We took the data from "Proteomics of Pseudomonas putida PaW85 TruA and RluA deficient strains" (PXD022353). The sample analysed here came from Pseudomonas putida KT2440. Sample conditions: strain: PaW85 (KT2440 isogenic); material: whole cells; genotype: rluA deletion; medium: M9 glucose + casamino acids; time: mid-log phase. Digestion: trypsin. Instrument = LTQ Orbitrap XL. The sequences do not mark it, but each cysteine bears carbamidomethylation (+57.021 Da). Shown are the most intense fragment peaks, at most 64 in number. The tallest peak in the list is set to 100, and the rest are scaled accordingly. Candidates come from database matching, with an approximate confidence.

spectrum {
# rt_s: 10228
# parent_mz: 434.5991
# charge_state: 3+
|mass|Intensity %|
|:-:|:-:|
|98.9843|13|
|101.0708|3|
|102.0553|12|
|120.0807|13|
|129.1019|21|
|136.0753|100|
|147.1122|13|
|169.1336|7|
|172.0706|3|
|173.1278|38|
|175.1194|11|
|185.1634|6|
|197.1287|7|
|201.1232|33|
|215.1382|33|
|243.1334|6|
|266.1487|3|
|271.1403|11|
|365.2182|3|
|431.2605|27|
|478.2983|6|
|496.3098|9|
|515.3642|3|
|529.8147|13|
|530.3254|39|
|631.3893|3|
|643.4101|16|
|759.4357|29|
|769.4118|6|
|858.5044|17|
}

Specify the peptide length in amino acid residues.
12 residues.

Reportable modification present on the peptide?
Negative.

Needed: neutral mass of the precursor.
With 1.00728 as the proton mass, (m/z − 1.00728) × 3 = 1300.775 Da.

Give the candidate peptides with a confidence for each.
VPVSIYLVNGIK
Estimated probability: 0.99

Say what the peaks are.
immonium Y = 136.0753; y5 = 530.3254; internal-SI-CO = 173.1278; internal-SI = 201.1232; y4 = 431.2605; y1-H2O = 129.1019; y6 = 643.4101; y1 = 147.1122; internal-VNG = 271.1403; b5 = 496.3098; b2 = 197.1287; a2 = 169.1336; b5-H2O = 478.2983; internal-NG = 172.0706; b4-H2O = 365.2182